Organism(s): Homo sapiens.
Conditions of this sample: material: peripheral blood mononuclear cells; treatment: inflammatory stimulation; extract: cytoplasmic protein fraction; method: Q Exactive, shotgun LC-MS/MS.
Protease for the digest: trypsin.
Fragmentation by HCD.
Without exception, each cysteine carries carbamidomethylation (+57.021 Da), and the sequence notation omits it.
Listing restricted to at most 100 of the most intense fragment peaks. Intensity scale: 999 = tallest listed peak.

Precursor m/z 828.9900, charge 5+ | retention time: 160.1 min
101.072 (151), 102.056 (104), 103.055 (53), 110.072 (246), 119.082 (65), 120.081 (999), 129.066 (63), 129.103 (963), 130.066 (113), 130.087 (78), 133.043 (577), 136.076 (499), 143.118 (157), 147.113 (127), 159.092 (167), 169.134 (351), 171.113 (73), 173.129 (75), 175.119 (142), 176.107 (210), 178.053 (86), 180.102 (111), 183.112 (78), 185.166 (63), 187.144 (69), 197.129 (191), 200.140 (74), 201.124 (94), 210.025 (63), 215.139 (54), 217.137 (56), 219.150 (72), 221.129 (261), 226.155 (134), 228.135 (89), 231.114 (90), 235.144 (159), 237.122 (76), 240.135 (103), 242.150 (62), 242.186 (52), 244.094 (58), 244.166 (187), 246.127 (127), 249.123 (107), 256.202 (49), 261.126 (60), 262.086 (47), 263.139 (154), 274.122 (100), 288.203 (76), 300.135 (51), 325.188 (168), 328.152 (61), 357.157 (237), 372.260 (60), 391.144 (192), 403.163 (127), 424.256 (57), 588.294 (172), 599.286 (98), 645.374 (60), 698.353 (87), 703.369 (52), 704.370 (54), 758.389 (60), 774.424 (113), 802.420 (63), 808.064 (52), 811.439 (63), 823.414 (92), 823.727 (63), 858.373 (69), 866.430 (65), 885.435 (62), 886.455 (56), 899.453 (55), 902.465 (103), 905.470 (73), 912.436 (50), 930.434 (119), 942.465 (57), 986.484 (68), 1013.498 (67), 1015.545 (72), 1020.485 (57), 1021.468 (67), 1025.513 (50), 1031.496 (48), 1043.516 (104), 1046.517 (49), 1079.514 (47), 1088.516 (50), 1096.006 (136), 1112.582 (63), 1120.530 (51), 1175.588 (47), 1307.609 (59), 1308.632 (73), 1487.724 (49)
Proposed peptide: FTCPVCLEVYEKPVQVPCGHVFCSACLQECLKPK as its M+1 isotope (uncertain); alternatively FTCPVCLEVYEKPVQ(deam)VPCGHVFCSACLQECLKPK (outside chance)
From protein: E3 ubiquitin-protein ligase RNF114 (RNF114, Q9Y508)
Residues: 27-60
Species: Homo sapiens
Observed mass: 4139.914 Da (M+1 peak)
Peak assignments, taking the likeliest candidate:
147.113  y1
244.166  y2
372.260  y3
645.374  y5
774.424  y6
902.465  y7
1015.545  y8
1175.588  y9
588.294  y9(2+)
1096.006  y18(2+)
1307.609  y22(2+)
249.123  b2
129.103  y1-18
130.087  y1-17
226.155  y2-18
885.435  y7-17
930.434  y15-17(2+)
231.114  b2-18
391.144  b3-18
221.129  a2
325.188  int(PVQ)
357.157  int(CPV)
403.163  int(CLE)
424.256  int(PVQV)
599.286  int(PVCLE)
698.353  int(PVCLEV)
101.072  Imm-Q
102.056  Imm-E
110.072  Imm-H
120.081  Imm-F
133.043  Imm-C(cam)
136.076  Imm-Y